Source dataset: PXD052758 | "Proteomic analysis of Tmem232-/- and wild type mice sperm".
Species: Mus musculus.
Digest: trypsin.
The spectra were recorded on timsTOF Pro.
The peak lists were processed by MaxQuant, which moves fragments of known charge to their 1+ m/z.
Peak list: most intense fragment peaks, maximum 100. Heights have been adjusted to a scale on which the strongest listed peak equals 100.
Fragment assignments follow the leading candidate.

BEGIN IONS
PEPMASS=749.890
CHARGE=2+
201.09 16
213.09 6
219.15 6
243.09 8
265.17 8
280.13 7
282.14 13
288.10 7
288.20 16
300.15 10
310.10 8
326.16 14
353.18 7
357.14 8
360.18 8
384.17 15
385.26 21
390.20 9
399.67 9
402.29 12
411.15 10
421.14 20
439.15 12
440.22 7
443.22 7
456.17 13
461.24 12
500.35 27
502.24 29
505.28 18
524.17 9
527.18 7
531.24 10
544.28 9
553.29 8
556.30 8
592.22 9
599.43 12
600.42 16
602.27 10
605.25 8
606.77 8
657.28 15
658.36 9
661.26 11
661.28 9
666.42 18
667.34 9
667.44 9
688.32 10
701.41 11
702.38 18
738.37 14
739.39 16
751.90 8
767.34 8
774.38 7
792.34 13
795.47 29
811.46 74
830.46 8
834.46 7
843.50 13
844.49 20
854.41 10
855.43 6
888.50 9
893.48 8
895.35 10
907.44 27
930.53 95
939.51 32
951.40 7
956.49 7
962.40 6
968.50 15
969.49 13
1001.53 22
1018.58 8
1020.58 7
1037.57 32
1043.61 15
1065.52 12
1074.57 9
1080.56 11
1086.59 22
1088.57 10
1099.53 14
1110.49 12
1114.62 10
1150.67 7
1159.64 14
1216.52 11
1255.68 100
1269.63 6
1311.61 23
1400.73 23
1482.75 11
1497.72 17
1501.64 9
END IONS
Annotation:
288.20,y2 +IR
500.35,y4 +VL
599.43,y5 +V
843.50,y7 +ED
930.53,y8 +S
1043.61,y9 +L
1255.68,y11 +PD
456.17,b4
439.15,b4-NH3
Match: ENPDLSEDVVLIR, very strong, 98%
Elemental formula: C64H107N17O24; Calculated monoisotopic mass: 1497.7675 Da; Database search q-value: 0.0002; Source protein: Dynein, axonemal, heavy chain 6 (Dnah6, E9Q0B6); Residues: 1657-1669; Species: Mus musculus